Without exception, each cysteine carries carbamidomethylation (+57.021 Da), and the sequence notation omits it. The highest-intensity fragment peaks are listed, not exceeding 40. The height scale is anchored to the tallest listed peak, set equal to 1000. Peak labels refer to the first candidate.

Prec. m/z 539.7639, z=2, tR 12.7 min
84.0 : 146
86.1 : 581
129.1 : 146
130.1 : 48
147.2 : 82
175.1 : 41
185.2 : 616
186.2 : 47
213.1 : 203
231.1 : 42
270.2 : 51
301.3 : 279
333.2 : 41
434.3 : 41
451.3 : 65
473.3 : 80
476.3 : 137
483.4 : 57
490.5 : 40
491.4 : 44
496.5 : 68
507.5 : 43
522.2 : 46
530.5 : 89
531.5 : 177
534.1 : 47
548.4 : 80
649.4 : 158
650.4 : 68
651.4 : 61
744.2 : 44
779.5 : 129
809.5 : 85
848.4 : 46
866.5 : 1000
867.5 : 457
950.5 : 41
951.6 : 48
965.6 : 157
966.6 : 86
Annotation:
y1: 147.2
y3: 333.2
y4: 434.3
y5: 491.4
y6: 548.4
y7: 649.4
y8: 809.5
y9: 866.5
y10: 965.6
y10²⁺: 483.4
b2: 213.1
b3: 270.2
y1-H2O: 129.1
y5-H2O: 473.3
y9-H2O: 848.4
a2: 185.2
y7 M+1: 650.4
y9 M+1: 867.5
y10 M+1: 966.6
Best candidate: IVGCTGGTGEK (prob. 99%)
Modifications: only the fixed ones
Error: +0.7 ppm
Bonds covered: 9 of 10
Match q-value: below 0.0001
Protein's organism: Toxoplasma gondii
Precursor neutral mass: 1077.513 Da
Order taken from the database: G9-E10

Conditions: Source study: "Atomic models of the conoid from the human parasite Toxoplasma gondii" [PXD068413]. The sample analysed here came from Toxoplasma gondii. Proteolytic enzyme: trypsin. Mass spectrometer used: Orbitrap Eclipse. MS2 resolution: low (0.5 m/z tolerance).